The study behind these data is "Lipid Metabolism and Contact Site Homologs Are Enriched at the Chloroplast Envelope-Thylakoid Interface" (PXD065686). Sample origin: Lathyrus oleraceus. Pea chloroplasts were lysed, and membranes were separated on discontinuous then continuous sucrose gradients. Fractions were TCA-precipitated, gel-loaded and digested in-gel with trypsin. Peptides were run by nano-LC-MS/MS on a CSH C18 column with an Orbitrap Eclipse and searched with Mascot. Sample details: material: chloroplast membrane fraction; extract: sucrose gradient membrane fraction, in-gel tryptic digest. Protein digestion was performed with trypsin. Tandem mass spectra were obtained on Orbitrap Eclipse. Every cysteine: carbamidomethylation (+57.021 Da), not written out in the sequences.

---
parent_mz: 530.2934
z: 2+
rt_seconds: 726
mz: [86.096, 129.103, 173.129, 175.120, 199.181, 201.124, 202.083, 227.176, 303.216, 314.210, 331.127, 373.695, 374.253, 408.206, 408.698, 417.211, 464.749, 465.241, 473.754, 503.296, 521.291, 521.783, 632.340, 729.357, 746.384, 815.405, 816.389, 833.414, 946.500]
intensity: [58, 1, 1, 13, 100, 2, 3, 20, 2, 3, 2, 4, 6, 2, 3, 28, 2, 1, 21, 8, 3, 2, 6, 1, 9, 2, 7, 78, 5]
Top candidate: IISNEEAKR
P(correct): 0.99
PTMs: none | Chemical formula: C44H78N14O16 | Precursor mass error: +0.2 ppm | Explained intensity: 100% | Backbone bonds with an ion: 8 of 8 | Protein: NAD(P)-binding domain-containing protein (KIW84_075688, A0A9D4ZZT6) | Observed mass: 1058.572 Da | Order not fixed by the main ion series: none
Assigned peaks: 175.120 = y1, 303.216 = y2, 374.253 = y3, 503.296 = y4, 632.340 = y5, 746.384 = y6, 373.695 = y6²⁺, 833.414 = y7, 417.211 = y7²⁺, 946.500 = y8, 473.754 = y8²⁺, 227.176 = b2, 314.210 = b3, 729.357 = y6-NH3, 815.405 = y7-H2O, 816.389 = y7-NH3, 408.206 = y7-H2O²⁺, 408.698 = y7-NH3²⁺, 464.749 = y8-H2O²⁺, 465.241 = y8-NH3²⁺, 199.181 = a2, 521.291 = parent-H2O²⁺, 521.783 = parent-NH3²⁺, 173.129 = internal IS-CO, 201.124 = internal IS, 202.083 = internal SN, 331.127 = internal SNE, 86.096 = imm L/I